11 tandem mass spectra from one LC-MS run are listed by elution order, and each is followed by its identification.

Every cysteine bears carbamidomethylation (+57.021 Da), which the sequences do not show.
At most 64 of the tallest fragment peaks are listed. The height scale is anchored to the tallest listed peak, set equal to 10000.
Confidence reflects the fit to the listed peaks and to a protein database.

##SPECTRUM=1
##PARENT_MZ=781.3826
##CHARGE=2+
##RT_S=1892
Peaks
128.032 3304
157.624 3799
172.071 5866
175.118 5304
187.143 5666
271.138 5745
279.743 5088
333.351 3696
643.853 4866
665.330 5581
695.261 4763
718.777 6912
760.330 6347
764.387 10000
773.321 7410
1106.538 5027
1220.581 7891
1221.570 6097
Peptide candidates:
* GNVANNEVVTTGSGSR: probable, 90%
Modifications: none | Intensity explained: 39% | Neutral mass: 1560.751 Da | Order taken from the database: G1-N2, N6-V8, V9-S15
Identified fragments: 172.071 [b2]; 175.118 [y1]; 271.138 [b3]; 764.387 [y8]; 1106.538 [y11]; 1220.581 [y12]

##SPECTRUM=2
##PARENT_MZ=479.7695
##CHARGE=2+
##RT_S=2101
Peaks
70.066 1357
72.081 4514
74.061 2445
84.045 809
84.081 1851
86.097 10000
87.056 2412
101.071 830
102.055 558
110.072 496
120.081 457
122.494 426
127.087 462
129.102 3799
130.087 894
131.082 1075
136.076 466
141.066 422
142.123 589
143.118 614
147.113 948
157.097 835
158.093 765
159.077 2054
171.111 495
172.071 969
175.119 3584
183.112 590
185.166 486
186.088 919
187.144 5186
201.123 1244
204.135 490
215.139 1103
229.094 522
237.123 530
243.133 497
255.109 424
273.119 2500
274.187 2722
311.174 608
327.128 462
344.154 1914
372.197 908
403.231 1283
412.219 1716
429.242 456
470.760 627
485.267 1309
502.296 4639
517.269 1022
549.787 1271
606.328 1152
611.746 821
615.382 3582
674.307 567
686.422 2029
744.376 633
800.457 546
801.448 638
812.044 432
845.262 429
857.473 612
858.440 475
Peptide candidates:
* TGNAIVEVR: confident, 99%
Modifications: none | Intensity explained: 60% | Neutral mass: 957.524 Da | Order taken from the database: none
Identified fragments: 72.081 [imm(V)]; 74.061 [a1]; 84.045 [imm(E-18)]; 86.097 [imm(L/I)]; 87.056 [imm(N)]; 102.055 [imm(E)]; 131.082 [a2]; 141.066 [b2-18]; 158.093 [y1-17]; 159.077 [b2]; 172.071 [int(GN)]; 175.119 [y1]; 186.088 [int(NA)]; 255.109 [b3-18]; 273.119 [b3]; 274.187 [y2]; 327.128 [b4-17]; 344.154 [b4]; 403.231 [y3]; 429.242 [y8^2]; 470.760 [precursor-18^2]; 485.267 [y4-17]; 502.296 [y4]; 615.382 [y5]; 686.422 [y6]; 800.457 [y7]; 857.473 [y8]

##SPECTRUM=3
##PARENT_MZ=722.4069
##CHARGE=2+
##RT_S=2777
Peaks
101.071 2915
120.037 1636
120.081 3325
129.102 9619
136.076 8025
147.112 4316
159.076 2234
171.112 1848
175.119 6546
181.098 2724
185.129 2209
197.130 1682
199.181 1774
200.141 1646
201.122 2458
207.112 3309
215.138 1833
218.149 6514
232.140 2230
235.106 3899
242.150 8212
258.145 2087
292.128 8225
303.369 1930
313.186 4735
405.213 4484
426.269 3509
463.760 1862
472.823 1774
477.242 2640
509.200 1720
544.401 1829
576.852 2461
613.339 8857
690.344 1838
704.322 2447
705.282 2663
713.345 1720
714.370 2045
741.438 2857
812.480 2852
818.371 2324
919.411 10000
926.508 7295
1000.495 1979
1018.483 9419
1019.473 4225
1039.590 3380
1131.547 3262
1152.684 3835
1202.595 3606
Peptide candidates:
* YQLLNAKPQNVR: confident, 99%
Modifications: none | Intensity explained: 33% | Neutral mass: 1442.799 Da | Order taken from the database: Y1-Q2, P8-V11
Identified fragments: 101.071 [imm(Q)]; 136.076 [imm(Y)]; 175.119 [y1]; 292.128 [b2]; 405.213 [b3]; 463.760 [y8^2]; 576.852 [y10^2]; 613.339 [y5]; 741.438 [y6]; 812.480 [y7]; 926.508 [y8]; 1039.590 [y9]; 1152.684 [y10]

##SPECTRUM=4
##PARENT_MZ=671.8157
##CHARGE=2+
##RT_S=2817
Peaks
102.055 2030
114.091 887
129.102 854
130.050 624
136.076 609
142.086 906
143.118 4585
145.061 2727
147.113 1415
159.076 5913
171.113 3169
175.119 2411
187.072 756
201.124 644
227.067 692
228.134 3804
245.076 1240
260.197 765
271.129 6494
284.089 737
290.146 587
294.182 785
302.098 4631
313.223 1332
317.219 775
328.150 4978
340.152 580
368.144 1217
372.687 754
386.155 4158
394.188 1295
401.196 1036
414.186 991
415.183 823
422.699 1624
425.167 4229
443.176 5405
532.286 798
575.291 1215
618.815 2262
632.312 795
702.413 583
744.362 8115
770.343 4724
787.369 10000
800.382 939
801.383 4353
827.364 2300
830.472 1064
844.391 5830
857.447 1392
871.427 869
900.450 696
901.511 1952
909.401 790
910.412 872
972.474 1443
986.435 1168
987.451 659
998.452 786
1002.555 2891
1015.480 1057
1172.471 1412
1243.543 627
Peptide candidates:
* VAGEDAYDLDFK: probable, 90%
Modifications: none | Intensity explained: 15% | Neutral mass: 1341.617 Da | Order taken from the database: Y7-D10
Identified fragments: 102.055 [imm(E)]; 129.102 [y1-18]; 136.076 [imm(Y)]; 143.118 [a2]; 147.113 [y1]; 171.113 [b2]; 228.134 [b3]; 294.182 [y2]; 800.382 [y6]; 871.427 [y7]; 986.435 [y8]; 1243.543 [y11]

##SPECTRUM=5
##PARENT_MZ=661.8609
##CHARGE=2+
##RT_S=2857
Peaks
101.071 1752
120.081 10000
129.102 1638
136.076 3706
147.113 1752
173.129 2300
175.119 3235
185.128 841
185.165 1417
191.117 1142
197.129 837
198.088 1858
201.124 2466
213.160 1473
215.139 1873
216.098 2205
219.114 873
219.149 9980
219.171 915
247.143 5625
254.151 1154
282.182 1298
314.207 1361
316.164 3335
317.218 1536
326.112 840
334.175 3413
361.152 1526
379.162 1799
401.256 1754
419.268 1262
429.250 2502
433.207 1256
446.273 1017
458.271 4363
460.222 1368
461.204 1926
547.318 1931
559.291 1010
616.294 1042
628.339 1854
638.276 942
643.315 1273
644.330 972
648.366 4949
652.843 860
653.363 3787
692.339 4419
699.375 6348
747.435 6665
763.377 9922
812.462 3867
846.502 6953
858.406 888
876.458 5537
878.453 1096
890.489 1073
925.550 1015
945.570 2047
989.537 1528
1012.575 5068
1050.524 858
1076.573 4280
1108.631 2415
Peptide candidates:
* FVSLIASM(+15.99)PSVR: confident, 99%
Modifications: oxidation on M8 | Intensity explained: 55% | Neutral mass: 1321.707 Da | Order taken from the database: F1-V2, S7-M8, P9-V11
Identified fragments: 120.081 [imm(F)]; 173.129 [int(SL-28)]; 175.119 [y1]; 185.128 [int(IA)]; 201.124 [int(SL)]; 219.149 [a2]; 247.143 [b2]; 314.207 [int(SLI)]; 316.164 [b3-18]; 334.175 [b3]; 429.250 [b4-18]; 458.271 [y4]; 628.339 [y6-64]; 692.339 [y6]; 699.375 [y7-64]; 763.377 [y7]; 812.462 [y8-64]; 876.458 [y8]; 925.550 [y9-64]; 989.537 [y9]; 1012.575 [y10-64]; 1076.573 [y10]

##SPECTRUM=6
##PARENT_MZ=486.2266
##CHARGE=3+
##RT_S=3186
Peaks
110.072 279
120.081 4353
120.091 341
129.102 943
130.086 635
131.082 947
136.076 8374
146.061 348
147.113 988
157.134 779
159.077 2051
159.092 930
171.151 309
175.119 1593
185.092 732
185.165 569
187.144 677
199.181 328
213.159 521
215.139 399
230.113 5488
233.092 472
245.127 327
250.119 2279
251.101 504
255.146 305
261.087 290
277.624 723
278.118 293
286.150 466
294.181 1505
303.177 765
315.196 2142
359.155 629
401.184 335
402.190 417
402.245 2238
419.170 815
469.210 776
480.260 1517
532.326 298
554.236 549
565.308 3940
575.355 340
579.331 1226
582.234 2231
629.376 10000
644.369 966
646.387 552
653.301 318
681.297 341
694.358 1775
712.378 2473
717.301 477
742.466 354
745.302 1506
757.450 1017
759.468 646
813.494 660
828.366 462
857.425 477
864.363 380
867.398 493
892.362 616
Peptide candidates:
* DRM(+15.99)YYFYVQR: confident, 99%
Modifications: oxidation on M3 | Intensity explained: 39% | Neutral mass: 1455.658 Da | Order taken from the database: D1-M3
Identified fragments: 120.081 [imm(F)]; 136.076 [imm(Y)]; 175.119 [y1]; 286.150 [y2-17]; 303.177 [y2]; 402.245 [y3]; 419.170 [b3]; 554.236 [a4]; 565.308 [y4]; 582.234 [b4]; 681.297 [b5-64]; 712.378 [y5]; 717.301 [a5]; 745.302 [b5]; 828.366 [b6-64]; 892.362 [b6]

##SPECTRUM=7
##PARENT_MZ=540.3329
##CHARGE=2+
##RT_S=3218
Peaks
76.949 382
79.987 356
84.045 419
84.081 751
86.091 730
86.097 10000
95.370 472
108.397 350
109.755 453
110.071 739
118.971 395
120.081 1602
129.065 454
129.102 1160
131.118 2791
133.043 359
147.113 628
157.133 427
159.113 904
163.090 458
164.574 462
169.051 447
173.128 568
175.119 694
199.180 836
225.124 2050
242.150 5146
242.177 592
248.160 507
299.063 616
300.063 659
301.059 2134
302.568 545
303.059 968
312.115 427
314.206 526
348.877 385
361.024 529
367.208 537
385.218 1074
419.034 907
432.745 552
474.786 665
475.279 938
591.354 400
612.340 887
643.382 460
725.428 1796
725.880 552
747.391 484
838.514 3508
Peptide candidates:
* LQILNIHTK: confident, 98%
Modifications: none | Intensity explained: 56% | Neutral mass: 1078.651 Da | Order taken from the database: L1-Q2, N5-I6
Identified fragments: 84.045 [imm(Q-17)]; 84.081 [imm(K-17)]; 86.097 [imm(L/I)]; 110.071 [imm(H)]; 129.102 [y1-18]; 147.113 [y1]; 225.124 [b2-17]; 242.150 [b2]; 248.160 [y2]; 367.208 [y3-18]; 385.218 [y3]; 474.786 [y8-18^2]; 475.279 [y8-17^2]; 612.340 [y5]; 725.428 [y6]; 838.514 [y7]

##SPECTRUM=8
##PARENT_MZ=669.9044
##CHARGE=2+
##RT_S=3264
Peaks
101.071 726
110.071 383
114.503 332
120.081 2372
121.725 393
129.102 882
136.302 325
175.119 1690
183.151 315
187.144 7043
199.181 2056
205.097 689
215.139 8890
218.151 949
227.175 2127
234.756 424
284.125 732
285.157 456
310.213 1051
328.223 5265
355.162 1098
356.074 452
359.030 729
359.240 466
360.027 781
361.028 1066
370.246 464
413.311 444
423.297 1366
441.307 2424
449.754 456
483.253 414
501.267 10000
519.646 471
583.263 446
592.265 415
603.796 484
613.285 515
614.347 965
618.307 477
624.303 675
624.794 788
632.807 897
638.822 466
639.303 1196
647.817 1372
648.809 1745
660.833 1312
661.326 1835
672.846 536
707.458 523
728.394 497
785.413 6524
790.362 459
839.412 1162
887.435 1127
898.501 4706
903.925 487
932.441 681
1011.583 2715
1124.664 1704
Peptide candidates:
* TIILLGNIPGEAK: confident, 99%
Modifications: none | Intensity explained: 68% | Neutral mass: 1337.794 Da | Order taken from the database: T1-I2, P9-E11, A12-K13
Identified fragments: 129.102 [y1-18]; 187.144 [a2]; 199.181 [int(II-28)]; 215.139 [b2]; 218.151 [y2]; 227.175 [int(II)]; 284.125 [int(PGE)]; 285.157 [int(LGN)]; 310.213 [b3-18]; 328.223 [b3]; 355.162 [int(PGEA)]; 413.311 [a4]; 423.297 [b4-18]; 441.307 [b4]; 449.754 [y9^2]; 483.253 [y5-18]; 501.267 [y5]; 614.347 [y6]; 728.394 [y7]; 785.413 [y8]; 898.501 [y9]; 1011.583 [y10]; 1124.664 [y11]

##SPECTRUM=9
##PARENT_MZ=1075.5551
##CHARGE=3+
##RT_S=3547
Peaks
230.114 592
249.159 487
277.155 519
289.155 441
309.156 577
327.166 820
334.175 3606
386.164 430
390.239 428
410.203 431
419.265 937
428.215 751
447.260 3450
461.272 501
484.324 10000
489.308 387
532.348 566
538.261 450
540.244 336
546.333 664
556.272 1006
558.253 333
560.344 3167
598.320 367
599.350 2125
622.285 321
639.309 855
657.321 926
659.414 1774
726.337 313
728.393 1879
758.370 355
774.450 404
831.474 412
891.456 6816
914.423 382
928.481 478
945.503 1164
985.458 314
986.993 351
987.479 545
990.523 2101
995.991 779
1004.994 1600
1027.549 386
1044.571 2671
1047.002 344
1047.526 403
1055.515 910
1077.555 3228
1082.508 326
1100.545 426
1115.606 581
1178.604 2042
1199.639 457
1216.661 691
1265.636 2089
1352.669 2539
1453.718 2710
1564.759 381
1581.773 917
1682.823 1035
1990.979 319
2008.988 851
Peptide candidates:
* AVYILVDGNVATPTQTQTSSTSVYEDPLVR: confident, 99%
Modifications: none | Intensity explained: 89% | Neutral mass: 3223.643 Da | Order taken from the database: A1-Y3, D7-N9, P13-Q15, P27-R30
Identified fragments: 230.114 [int(TQ)]; 249.159 [int(YI-28)]; 277.155 [int(YI)]; 309.156 [int(PTQ-18)]; 327.166 [int(PTQ)]; 334.175 [b3]; 386.164 [int(VDGN)]; 390.239 [int(YIL)]; 419.265 [a4]; 428.215 [int(TPTQ)]; 447.260 [b4]; 484.324 [y4]; 489.308 [int(VYIL)]; 532.348 [a5]; 556.272 [int(PTQTQ)]; 560.344 [b5]; 599.350 [y5]; 657.321 [int(PTQTQT)]; 659.414 [b6]; 728.393 [y6]; 891.456 [y7]; 928.481 [b9-17]; 945.503 [b9]; 990.523 [y8]; 995.991 [y18-18^2]; 1004.994 [y18^2]; 1027.549 [b10-17]; 1044.571 [b10]; 1047.002 [y19-17^2]; 1055.515 [y19^2]; 1077.555 [y9]; 1115.606 [b11]; 1178.604 [y10]; 1199.639 [b12-17]; 1216.661 [b12]; 1265.636 [y11]; 1352.669 [y12]; 1453.718 [y13]; 1564.759 [y14-17]; 1581.773 [y14]; 1682.823 [y15]; 1990.979 [y18-18]; 2008.988 [y18]

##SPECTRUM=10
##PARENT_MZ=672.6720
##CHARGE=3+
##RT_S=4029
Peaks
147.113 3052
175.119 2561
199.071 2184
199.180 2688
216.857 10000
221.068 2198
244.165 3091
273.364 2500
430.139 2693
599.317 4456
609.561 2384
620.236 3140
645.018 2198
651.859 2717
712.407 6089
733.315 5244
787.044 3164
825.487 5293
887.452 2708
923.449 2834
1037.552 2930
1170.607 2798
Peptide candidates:
* TM(+15.99)QENLIDTELIYAFAK: probable, 90%
Modifications: oxidation on M2 | Intensity explained: 39% | Neutral mass: 2014.994 Da | Order taken from the database: T1-N5, D8-E10, Y13-A16
Identified fragments: 147.113 [y1]; 599.317 [y5]; 620.236 [b5]; 712.407 [y6]; 733.315 [b6]; 825.487 [y7]; 1170.607 [y10]

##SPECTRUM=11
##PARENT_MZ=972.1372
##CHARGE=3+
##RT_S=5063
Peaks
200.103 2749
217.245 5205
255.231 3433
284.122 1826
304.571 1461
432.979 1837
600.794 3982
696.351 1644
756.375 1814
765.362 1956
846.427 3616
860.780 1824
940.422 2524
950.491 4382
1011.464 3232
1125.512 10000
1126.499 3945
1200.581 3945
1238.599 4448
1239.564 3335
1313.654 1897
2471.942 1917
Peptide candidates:
* AQLEEKFPADAIESFINAEDASEYVK: probable, 90%
Modifications: none | Intensity explained: 61% | Neutral mass: 2913.390 Da | Order taken from the database: A1-Q2, L3-F7, P8-A11, E13-S14, E19-D20, A21-K26
Identified fragments: 200.103 [b2]; 284.122 [int(PAD)]; 600.794 [b11^2]; 696.351 [y6]; 756.375 [b14-18^2]; 765.362 [b14^2]; 846.427 [b7]; 940.422 [y8]; 1011.464 [y9]; 1125.512 [y10]; 1200.581 [b11]; 1238.599 [y11]; 1313.654 [b12]

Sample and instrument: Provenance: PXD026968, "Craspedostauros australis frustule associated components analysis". The sample under study is from Craspedostauros australis. Urea/DTT frustule extract or anion-exchange purified FACs run on 6% SDS-PAGE, bands or gel pieces excised, in-gel trypsin digest; nanoLC C18 (30 or 90 min gradient) on Q Exactive HF, DDA. Sample conditions: material: frustule (cell wall) extract. Proteins were digested with trypsin. MS/MS acquired on Q Exactive HF.